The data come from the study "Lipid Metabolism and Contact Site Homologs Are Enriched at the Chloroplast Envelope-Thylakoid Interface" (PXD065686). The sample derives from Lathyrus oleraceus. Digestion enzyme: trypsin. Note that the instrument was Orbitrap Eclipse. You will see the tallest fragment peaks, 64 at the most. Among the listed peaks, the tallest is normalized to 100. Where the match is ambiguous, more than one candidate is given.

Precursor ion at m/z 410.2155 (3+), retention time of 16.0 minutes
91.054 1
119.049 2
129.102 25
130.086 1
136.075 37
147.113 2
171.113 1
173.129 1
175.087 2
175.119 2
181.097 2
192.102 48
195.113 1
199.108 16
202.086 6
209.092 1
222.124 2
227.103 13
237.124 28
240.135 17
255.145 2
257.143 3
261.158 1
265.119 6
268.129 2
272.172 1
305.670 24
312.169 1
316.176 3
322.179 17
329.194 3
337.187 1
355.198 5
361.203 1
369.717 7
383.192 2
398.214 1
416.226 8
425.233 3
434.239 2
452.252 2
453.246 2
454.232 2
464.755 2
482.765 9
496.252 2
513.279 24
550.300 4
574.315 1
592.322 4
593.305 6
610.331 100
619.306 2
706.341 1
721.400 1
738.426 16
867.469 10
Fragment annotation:
ion	m/z
imm(Y)	136.075
internal TP-CO	171.113
y1	175.119
internal TP-H2O	181.097
internal PP	195.113
internal TP	199.108
internal PE-H2O	209.092
internal PE	227.103
a2	237.124
y2-NH3	255.145
y5^2+	257.143
b2	265.119
y2	272.172
y6^2+	305.670
y3-NH3	312.169
y9^3+	322.179
y3	329.194
internal PEK-H2O	337.187
internal PEK	355.198
y7-NH3^2+	361.203
y7^2+	369.717
y4-H2O	398.214
y4	416.226
y8-H2O^2+	425.233
y8^2+	434.239
internal PEKP	452.252
y9^2+	482.765
y5-NH3	496.252
y5	513.279
y6-H2O	592.322
y6-NH3	593.305
y6	610.331
b5	619.306
y7-NH3	721.400
y7	738.426
y8	867.469
Shortlist:
  YTPEKPPSGPR, probability 99%
Formula: C55H85N15O17
Explained intensity: 74%
Bonds covered: 9 of 10
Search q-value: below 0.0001
Observed mass: 1227.625 Da